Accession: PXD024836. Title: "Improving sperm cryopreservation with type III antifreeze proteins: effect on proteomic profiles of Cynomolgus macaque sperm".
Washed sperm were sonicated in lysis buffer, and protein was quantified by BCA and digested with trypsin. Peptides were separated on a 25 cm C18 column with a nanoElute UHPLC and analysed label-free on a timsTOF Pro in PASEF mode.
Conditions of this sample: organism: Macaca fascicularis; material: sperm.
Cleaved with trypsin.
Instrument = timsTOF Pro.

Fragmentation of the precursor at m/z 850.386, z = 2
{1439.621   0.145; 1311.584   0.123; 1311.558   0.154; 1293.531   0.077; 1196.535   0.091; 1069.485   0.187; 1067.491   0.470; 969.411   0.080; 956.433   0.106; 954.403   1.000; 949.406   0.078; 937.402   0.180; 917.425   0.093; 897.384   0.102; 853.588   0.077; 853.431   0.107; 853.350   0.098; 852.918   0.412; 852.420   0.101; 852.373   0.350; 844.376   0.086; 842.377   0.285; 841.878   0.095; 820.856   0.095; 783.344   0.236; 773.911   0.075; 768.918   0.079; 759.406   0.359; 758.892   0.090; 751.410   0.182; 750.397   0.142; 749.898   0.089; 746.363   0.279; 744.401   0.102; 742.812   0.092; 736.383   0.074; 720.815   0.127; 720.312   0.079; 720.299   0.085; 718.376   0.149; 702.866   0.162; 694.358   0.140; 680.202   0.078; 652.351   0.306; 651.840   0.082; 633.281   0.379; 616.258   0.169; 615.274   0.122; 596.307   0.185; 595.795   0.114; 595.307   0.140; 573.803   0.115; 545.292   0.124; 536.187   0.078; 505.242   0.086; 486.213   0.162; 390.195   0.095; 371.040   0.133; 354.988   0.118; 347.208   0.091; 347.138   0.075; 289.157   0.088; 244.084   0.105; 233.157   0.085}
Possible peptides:
  FLENEIGNNTEYEK: secure, 99%
Mods: none | Molecular formula: C74H110N18O28 | Bonds covered: 7 of 13
Assigned peaks: y6 at 783.344 | y7 at 897.384 | y8 at 954.403 | y9 at 1067.491 | y10 at 1196.535 | y12 at 1439.621 | y12++ at 720.312 | b3 at 390.195 | b5 at 633.281 | b6 at 746.363 | b8 at 917.425 | y11-NH3 at 1293.531 | b5-H2O at 615.274 | b5-NH3 at 616.258 | parent-NH3++ at 841.878 | internal-LENE at 486.213 | y12++ iso1 at 720.815